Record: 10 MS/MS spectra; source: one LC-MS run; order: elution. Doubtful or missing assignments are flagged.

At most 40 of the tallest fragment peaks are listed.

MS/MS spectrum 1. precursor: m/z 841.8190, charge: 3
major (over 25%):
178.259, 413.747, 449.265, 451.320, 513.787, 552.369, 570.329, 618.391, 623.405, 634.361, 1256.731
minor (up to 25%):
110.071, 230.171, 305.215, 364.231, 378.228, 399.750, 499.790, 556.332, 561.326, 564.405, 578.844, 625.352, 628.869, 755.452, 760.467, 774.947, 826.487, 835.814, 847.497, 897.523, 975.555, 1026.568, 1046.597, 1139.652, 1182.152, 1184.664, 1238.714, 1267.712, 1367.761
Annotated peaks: 451.320 [y1+ +K(tmtpro)], 552.369 [y2+ +T], 623.405 [y3+ +A], 760.467 [y4+ +H], 847.497 [y5+ +S], 975.555 [y6+ +Q], 1046.597 [y7+ +A], 1256.731 [y9+ +PL], 628.869 [y9++], 618.391 [b3+ +(tmtpro)-KGQ], 755.452 [b4+ +H], 378.228 [b4++], 826.487 [b5+ +A], 413.747 [b5++], 897.523 [b6+ +A], 449.265 [b6++], 1026.568 [b7+ +E], 513.787 [b7++], 1139.652 [b8+ +I], 570.329 [b8++], 1267.712 [b9+ +Q], 634.361 [b9++], 774.947 [b12++ +PLA], 1238.714 [y9-H2O+], 1367.761 [y10-NH3+], 561.326 [b8-H2O++], 625.352 [b9-H2O++], 835.814 [parent-H2O+++], 110.071 [imm(H)], 305.215 [tag ion]
Hits:
#1 (tmtpro)-KGQHAAEIQPLAQSHATK(tmtpro) - 55%
#2 K(tmtpro)GQHAAEIQPLAQSHATK(tmtpro) - 40%
Organism: Mus musculus | Observed mass: 2522.435 Da

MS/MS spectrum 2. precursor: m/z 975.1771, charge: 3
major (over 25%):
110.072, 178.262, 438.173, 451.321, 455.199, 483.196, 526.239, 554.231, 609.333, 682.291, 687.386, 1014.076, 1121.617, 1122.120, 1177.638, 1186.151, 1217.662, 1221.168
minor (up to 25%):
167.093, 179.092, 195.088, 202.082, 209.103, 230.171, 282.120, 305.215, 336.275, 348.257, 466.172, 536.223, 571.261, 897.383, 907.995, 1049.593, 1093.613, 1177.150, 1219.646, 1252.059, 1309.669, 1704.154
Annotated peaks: 451.321 [y1+ +K(tmtpro)], 1217.662 [y8+], 609.333 [y8++], 687.386 [y9++ +R], 907.995 [y13++], 1014.076 [y15++ +IV], 1049.593 [y16++ +A], 1121.617 [y18++ +GS], 1221.168 [y20++ +AQ], 202.082 [b2+ +NS], 483.196 [b5+ +SGH], 554.231 [b6+ +A], 682.291 [b7+ +Q], 897.383 [b10+ +GSA], 466.172 [b5-NH3+], 536.223 [b6-H2O+], 455.199 [a5+], 526.239 [a6+], 167.093 [internal GH-CO], 195.088 [internal GH], 209.103 [internal HA], 282.120 [internal SGH], 110.072 [imm(H)], 305.215 [tag ion], 1122.120 [y18++ isotope]
Hits:
#1 NSSGHAQGSAIVNVLDRPGPC(cam)QNLK(tmtpro) - 90%
Modifications: carbamidomethylation on C21 and a TMTpro tag on K25 | Formula: C116[13C]7H204N38[15N]2O40S | Explained intensity: 71% | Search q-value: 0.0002 | Organism: Mus musculus | Observed mass: 2922.509 Da | Order taken from the database: N1-S2, S3-H5, G8-S9, I11-V12, N13-D16, P18-L24

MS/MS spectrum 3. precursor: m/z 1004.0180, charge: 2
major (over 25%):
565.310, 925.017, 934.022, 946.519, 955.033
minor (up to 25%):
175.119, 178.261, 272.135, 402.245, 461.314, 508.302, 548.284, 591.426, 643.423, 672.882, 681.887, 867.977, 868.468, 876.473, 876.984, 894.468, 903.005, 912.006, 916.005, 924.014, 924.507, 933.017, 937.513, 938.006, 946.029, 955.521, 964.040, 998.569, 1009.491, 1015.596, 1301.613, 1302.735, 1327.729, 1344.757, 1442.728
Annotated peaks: 175.119 [y1+ +R], 402.245 [y3+ +LN], 565.310 [y4+ +Y], 894.468 [y7+ +LTD], 1009.491 [y8+ +D], 461.314 [b1+ +(tmtpro)-R], 1442.728 [b9+], 272.135 [y2-NH3+], 548.284 [y4-NH3+], 643.423 [b3-H3PO4+], 1015.596 [b6-H3PO4+], 508.302 [b6-H3PO4++], 1344.757 [b9-H3PO4+], 672.882 [b9-H3PO4++], 867.977 [b12-H3PO4++], 955.033 [parent-H3PO4++]
Hits:
#1 (tmtpro)-RLS(ph)RTDLTDYLNR - 60%
#2 (tmtpro)-RLSRT(ph)DLTDYLNR - 35%
Organism: Mus musculus | Observed mass: 2006.021 Da

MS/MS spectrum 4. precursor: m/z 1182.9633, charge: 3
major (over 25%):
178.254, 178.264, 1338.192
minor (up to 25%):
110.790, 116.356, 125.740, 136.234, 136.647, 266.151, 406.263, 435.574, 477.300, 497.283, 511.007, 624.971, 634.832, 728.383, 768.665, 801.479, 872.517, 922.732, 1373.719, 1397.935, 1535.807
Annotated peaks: 497.283 [y5+], 728.383 [y14++], 406.263 [b1+ +(tmtpro)-T], 477.300 [b2+ +A], 801.479 [b5+ +PVQ], 872.517 [b6+ +A], 266.151 [internal APP]
Hits:
#1 (tmtpro)-TAPVQAPPAPVTVTETPEPAMPSGVYRPPGAR isolated at M+1 - 35%
Observed mass: 3545.868 Da (M+1 peak)

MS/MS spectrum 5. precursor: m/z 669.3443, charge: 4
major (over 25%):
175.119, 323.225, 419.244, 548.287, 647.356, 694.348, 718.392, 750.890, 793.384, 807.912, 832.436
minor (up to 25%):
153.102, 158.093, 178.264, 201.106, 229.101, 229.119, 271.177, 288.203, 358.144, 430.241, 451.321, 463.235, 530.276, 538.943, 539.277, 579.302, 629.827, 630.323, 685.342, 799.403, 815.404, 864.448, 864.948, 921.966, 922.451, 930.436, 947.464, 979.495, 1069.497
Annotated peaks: 175.119 [y1+ +R], 288.203 [y2+ +I], 419.244 [y3+ +M], 548.287 [y4+ +E], 647.356 [y5+ +V], 718.392 [y6+ +A], 832.436 [y7+ +N], 947.464 [y8+ +D], 579.302 [b8++], 629.827 [b9++ +T], 694.348 [b10++ +E], 750.890 [b11++ +I], 807.912 [b12++ +N], 864.448 [b13++ +L], 921.966 [b14++ +D], 158.093 [y1-NH3+], 271.177 [y2-NH3+], 530.276 [y4-H2O+], 630.323 [y5-NH3+], 815.404 [y7-NH3+], 930.436 [y8-NH3+], 685.342 [b10-H2O++], 799.403 [b12-NH3++], 229.119 [internal LD], 864.948 [b13++ isotope]
Hits:
#1 (tmtpro)-PMEISGTHTEINLDNAVEMIR - 99%
Modifications: a TMTpro tag on the N-terminus | Formula: C107[13C]7H189N29[15N]2O38S2 | Explained intensity: 73% | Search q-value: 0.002 | Organism: Mus musculus | Observed mass: 2673.348 Da | Order taken from the database: P1-H8

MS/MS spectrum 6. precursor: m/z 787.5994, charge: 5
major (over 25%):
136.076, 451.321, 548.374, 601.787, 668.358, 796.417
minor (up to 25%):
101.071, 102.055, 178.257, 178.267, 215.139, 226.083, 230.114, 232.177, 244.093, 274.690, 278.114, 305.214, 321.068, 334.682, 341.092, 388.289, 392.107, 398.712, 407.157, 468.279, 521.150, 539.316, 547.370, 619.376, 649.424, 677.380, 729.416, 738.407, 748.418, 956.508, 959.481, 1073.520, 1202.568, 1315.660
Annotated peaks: 451.321 [y1+ +K(tmtpro)], 548.374 [y2+ +P], 274.690 [y2++], 649.424 [y3+ +T], 468.279 [b1+ +(tmtpro)-Y], 539.316 [b2+ +A], 668.358 [b3+ +E], 796.417 [b4+ +Q], 959.481 [b5+ +Y], 1073.520 [b6+ +N], 1202.568 [b7+ +E], 1315.660 [b8+ +I], 215.139 [internal LT], 226.083 [internal NE-H2O], 230.114 [internal TQ], 244.093 [internal NE], 278.114 [internal YN], 321.068 [internal C(cam)C(cam)], 392.107 [internal C(cam)C(cam)A], 407.157 [internal YNE], 521.150 [internal C(cam)C(cam)AE], 619.376 [internal ADK(tmtpro)], 677.380 [internal DK(tmtpro)E], 748.418 [internal EADK(tmtpro)], 101.071 [imm(Q)], 102.055 [imm(E)], 136.076 [imm(Y)], 305.214 [tag ion]
Hits:
#1 (tmtpro)-YAEQYNEILTQC(cam)C(cam)AEADK(tmtpro)ESC(cam)LTPK(tmtpro) - 90%
Modifications: a TMTpro tag on the N-terminus, carbamidomethylation on C12, carbamidomethylation on C13, a TMTpro tag on K18, carbamidomethylation on C21 and a TMTpro tag on K25 | Formula: C150[13C]21H272N36[15N]6O56S3 | Explained intensity: 81% | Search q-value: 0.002 | Organism: Mus musculus | Observed mass: 3932.961 Da | Order taken from the database: L9-L22

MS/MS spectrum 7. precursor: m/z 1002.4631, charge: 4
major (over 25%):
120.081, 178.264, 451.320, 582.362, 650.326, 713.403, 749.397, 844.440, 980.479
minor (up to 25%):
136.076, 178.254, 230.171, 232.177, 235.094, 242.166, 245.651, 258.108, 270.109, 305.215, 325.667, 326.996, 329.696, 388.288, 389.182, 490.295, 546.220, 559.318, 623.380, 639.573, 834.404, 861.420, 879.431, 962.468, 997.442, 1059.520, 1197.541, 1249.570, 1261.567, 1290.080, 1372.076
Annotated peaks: 451.320 [y1+ +K(tmtpro)], 582.362 [y2+ +M], 713.403 [y3+ +M], 844.440 [y4+ +M], 490.295 [b2+ +(tmtpro)-GQ], 650.326 [b3+ +C(cam)], 749.397 [b4+ +V], 1059.520 [b13++], 1261.567 [b16++ +C(cam)DE], 1290.080 [b17++ +G], 120.081 [imm(F)], 136.076 [imm(Y)], 305.215 [tag ion]
Hits:
#1 (tmtpro)-GQC(cam)VNTP(ox)GDFEC(cam)K(tmtpro)C(cam)DEGYESGFMMMK(tmtpro) isolated at M+1 - 90%
Modifications: a TMTpro tag on the N-terminus, carbamidomethylation on C3, oxidation on P7, carbamidomethylation on C12, a TMTpro tag on K13, carbamidomethylation on C14 and a TMTpro tag on K26 | Formula: C150[13C]21H264N36[15N]6O55S6 | Explained intensity: 55% | Organism: Mus musculus | Observed mass: 4005.823 Da (M+1 peak) | Order taken from the database: G1-Q2, N5-K13, C14-E16, Y18-F22

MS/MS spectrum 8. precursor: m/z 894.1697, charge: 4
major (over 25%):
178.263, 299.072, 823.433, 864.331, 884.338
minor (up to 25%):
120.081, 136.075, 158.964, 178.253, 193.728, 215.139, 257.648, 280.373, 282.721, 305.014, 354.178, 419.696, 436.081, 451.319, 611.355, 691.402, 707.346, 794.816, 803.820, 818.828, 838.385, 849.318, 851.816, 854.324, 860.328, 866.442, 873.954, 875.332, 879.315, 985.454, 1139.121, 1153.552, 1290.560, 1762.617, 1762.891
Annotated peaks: 451.319 [y1+ +K(tmtpro)], 611.355 [y2+ +C(cam)], 823.433 [y4+ +PD], 866.442 [y12++], 707.346 [b3+ +(tmtpro)-C(cam)NQ], 838.385 [b4+ +M], 985.454 [b5+ +F], 120.081 [imm(F)], 136.075 [imm(Y)]
Hits:
#1 (tmtpro)-C(cam)NQMFTEGEEM(ox)YLQGSTVWHPDC(cam)K(tmtpro) isolated at M+2 - 85%
Modifications: a TMTpro tag on the N-terminus, carbamidomethylation on C1, oxidation on M11, carbamidomethylation on C23 and a TMTpro tag on K24 | Formula: C141[13C]14H233N35[15N]4O49S4 | Explained intensity: 23% | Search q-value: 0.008 | Organism: Mus musculus | Observed mass: 3572.650 Da (M+2 peak) | Order taken from the database: C1-Q3, T6-Y12, L13-H20, P21-D22

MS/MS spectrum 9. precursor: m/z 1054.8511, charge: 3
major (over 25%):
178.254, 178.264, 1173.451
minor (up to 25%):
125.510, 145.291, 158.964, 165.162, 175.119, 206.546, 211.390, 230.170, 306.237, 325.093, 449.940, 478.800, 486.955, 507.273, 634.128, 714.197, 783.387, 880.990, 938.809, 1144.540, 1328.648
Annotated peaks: 175.119 [y1+ +R], 1173.451 [y10+], 507.273 [b2+ +(tmtpro)-SD], 783.387 [b4+ +FE], 1144.540 [b7+ +VFD], 880.990 [b10++ +ALK(tmtpro)]
Hits:
#1 (tmtpro)-SDFEVFDALK(tmtpro)LDSMESSETSC(cam)R isolated at M+1 - 90%
Modifications: a TMTpro tag on the N-terminus, a TMTpro tag on K10 and carbamidomethylation on C21 | Formula: C122[13C]14H215N29[15N]4O48S2 | Explained intensity: 25% | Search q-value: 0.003 | Organism: Mus musculus | Observed mass: 3161.531 Da (M+1 peak) | Order taken from the database: S1-D2, F3-E4, V5-D7, A8-K10, L11-D12, S13-C21

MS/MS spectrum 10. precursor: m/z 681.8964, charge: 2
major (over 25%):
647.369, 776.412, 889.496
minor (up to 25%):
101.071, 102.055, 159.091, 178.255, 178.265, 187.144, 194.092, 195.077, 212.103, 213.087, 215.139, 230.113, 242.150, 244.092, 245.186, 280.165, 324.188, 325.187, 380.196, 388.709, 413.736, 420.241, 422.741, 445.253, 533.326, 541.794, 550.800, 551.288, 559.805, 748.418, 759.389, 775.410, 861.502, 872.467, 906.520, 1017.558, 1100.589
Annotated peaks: 245.186 [y2+ +LI], 420.241 [b1+ +(tmtpro)-D], 533.326 [b2+ +L], 647.369 [b3+ +N], 776.412 [b4+ +E], 889.496 [b5+ +L], 1017.558 [b6+ +Q], 759.389 [b4-NH3+], 872.467 [b5-NH3+], 1100.589 [b7-H2O+], 748.418 [a4+], 861.502 [a5+], 187.144 [internal TL-CO], 212.103 [internal QT-H2O], 215.139 [internal TL], 230.113 [internal QT], 242.150 [internal LQ], 244.092 [internal NE], 101.071 [imm(Q)], 102.055 [imm(E)]
Hits:
#1 (tmtpro)-DLNELQTLI - 99%
Modifications: a TMTpro tag on the N-terminus | Formula: C54[13C]7H104N12[15N]2O20 | Explained intensity: 77% | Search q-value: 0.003 | Organism: Mus musculus | Observed mass: 1361.778 Da | Order taken from the database: none

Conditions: The sample material stems from Mus musculus. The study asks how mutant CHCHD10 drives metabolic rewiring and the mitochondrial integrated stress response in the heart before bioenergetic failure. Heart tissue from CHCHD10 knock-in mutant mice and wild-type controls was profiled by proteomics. Experimental condition: material: heart. Peptides were produced with trypsin as the protease. Measured on Orbitrap Fusion Lumos (HCD).